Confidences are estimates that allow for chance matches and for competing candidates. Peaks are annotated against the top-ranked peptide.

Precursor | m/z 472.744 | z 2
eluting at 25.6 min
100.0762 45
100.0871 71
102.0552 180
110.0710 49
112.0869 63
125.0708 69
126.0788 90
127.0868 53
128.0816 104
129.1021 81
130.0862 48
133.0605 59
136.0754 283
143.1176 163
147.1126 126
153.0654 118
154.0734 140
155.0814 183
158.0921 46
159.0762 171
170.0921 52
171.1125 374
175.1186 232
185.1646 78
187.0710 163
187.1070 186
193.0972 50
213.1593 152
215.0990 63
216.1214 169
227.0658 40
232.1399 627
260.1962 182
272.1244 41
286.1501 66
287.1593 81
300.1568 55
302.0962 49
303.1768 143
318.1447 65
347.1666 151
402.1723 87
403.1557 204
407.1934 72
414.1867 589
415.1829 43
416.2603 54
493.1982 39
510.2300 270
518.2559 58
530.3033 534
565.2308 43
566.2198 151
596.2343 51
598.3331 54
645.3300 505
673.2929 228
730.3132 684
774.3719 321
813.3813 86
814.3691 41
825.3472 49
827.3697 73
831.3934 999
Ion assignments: {"Imm-E": 102.06, "Imm-R-NH3": 112.09, "a2": 143.12, "y1-NH3": 158.09, "b2": 171.11, "y1": 175.12, "y2-NH3": 286.15, "b3": 300.16, "int(GED)": 302.10, "y2": 303.18, "y8-H2O 2+": 407.19, "b4": 415.18, "y3": 416.26, "y5": 530.30, "y6": 645.33, "y7": 774.37, "y8-H2O": 813.38, "y8-NH3": 814.37, "y8": 831.39}
Leading candidate: LGEDGGIQR 99%
Modified residues: none
Elemental formula: C38H65N13O15
Share of listed intensity explained: 39%
Bond coverage: 7 of 8
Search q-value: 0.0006
Observed mass: 943.473 Da
Stretches of unproven order: none

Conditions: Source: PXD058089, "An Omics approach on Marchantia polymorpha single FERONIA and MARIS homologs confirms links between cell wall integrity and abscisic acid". The sample analysed here came from Marchantia polymorpha. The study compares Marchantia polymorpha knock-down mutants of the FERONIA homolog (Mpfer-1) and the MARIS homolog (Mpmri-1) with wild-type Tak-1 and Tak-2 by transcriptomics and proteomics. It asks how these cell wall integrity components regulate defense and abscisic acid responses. The sample: run type: fraction series; material: thallus with rhizoids; pooled conditions: Tak-1, Tak-2, Mpfer-1, Mpmri-1; extract: strong cation exchange fractionation; fraction: SCX fraction 6. The proteins underwent trypsin digestion. Spectra were acquired by HCD fragmentation; the instrument was Q Exactive Plus.